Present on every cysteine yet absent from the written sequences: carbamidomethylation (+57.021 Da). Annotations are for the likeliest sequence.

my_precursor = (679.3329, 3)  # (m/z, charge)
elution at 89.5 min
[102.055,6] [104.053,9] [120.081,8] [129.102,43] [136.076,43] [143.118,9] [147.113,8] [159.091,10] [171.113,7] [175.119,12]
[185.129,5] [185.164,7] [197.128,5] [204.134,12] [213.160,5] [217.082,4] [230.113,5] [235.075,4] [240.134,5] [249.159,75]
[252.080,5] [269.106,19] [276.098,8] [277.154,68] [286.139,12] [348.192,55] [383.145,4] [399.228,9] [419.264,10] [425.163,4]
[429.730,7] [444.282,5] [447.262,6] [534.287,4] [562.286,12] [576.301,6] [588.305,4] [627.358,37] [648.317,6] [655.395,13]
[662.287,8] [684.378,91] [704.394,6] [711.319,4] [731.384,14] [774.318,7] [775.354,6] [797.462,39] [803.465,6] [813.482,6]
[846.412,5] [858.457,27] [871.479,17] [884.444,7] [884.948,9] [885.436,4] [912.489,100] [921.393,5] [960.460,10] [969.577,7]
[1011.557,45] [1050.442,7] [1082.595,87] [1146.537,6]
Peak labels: 136.08 [immonium Y] | 129.10 [y1-18] | 858.46 [y8] | 269.11 [b2] | 204.13 [y2] | 104.05 [immonium M] | 884.95 [y15^2+ isotope] | 120.08 [immonium F] | 147.11 [y1] | 774.32 [b6] | 429.73 [y8^2+] | 884.44 [y15^2+] | 1050.44 [b8] | 648.32 [y6] | 102.06 [immonium E] | 921.39 [b7] | 383.15 [b3]
Sequences that fit:
* MHNYLDFEKPISDLEGK | 99%
Modified residues: none
Calculated monoisotopic mass: 2034.9721 Da
Probably mixed in: YLAVDLGPQNIR (2+, m/z 679.88): 175.12 [y1] | 277.15 [b2] | 348.19 [b3] | 447.26 [b4] | 562.29 [b5] | 627.36 [y5] | 684.38 [y6] | 797.46 [y7] | 912.49 [y8] | 1011.56 [y9] | 1082.60 [y10]

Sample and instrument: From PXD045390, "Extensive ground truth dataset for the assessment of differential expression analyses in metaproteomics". The digest was prepared with trypsin. Acquisition: HCD on Orbitrap Exploris 480.